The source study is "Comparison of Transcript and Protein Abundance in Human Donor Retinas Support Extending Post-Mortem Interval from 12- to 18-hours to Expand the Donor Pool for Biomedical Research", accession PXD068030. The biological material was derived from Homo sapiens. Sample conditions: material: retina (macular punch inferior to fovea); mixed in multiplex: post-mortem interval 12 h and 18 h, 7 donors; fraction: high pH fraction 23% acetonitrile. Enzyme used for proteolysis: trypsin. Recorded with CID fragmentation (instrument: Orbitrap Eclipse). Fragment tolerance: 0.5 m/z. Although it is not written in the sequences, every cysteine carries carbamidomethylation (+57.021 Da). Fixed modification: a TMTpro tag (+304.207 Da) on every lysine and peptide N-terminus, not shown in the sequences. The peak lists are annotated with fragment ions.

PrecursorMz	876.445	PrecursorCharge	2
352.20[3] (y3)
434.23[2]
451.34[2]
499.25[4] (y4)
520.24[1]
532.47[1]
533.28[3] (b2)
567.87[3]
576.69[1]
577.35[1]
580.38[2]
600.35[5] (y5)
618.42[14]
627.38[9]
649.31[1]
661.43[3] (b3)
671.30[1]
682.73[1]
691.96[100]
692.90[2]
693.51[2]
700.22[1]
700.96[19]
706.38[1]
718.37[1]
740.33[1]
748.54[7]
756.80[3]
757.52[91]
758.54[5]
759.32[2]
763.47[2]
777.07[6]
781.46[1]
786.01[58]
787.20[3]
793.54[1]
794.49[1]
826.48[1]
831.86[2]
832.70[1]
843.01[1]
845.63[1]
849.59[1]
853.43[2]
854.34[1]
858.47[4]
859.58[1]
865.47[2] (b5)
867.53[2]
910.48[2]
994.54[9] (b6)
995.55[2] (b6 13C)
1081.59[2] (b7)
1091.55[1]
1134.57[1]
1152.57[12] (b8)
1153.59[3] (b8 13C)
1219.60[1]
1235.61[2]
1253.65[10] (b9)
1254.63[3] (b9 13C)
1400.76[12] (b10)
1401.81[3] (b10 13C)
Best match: EVQGFESATFLGY (confidence 99%)
Mods: only the fixed ones | Formula: C75[13C]7H119N15[15N]2O25 | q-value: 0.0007 | Neutral mass: 1750.875 Da | Specificity: one end was not made by the enzyme | Stretches of unproven order: E1-V2, G4-F5, L11-Y13